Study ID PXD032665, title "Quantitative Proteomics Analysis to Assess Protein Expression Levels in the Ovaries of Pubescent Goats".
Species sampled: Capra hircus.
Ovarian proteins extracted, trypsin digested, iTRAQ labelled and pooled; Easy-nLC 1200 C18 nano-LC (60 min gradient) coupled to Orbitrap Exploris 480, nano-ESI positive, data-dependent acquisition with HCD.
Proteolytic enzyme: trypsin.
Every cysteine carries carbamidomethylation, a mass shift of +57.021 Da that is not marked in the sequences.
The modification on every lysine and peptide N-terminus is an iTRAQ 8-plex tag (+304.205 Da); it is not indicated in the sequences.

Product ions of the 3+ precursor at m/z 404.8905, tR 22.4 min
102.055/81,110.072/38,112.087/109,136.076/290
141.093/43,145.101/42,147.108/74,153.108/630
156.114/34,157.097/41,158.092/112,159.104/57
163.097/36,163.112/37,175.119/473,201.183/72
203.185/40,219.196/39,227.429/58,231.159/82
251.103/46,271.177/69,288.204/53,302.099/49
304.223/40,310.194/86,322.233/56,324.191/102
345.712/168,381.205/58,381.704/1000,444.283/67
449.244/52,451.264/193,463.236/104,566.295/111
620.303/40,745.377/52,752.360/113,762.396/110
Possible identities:
#1 RGEDYLR (confident, 98%)
PTMs: only the fixed ones; Chemical formula: C45[13C]7H85N16[15N]O16; Monoisotopic mass: 1211.6565 Da; Precursor error: -5.7 ppm; Intensity explained: 63%; Bond coverage: 5 of 6; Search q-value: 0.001; Source protein: Kelch-like protein 22 (KLHL22, A0A452DKD9); Organism: Capra hircus; Residues whose order the peaks leave open: G2-E3
Peak annotations: imm E at 102.055 | imm R-17 at 112.087 | imm Y at 136.076 | y1-17 at 158.092 | y1 at 175.119 | b1^2 at 231.159 | y2-17 at 271.177 | y2 at 288.204 | internal GED at 302.099 | b3^2 at 324.191 | b4^2 at 381.704 | y3 at 451.264 | b5^2 at 463.236 | y4 at 566.295 | b4-17 at 745.377 | y6 at 752.360 | b4 at 762.396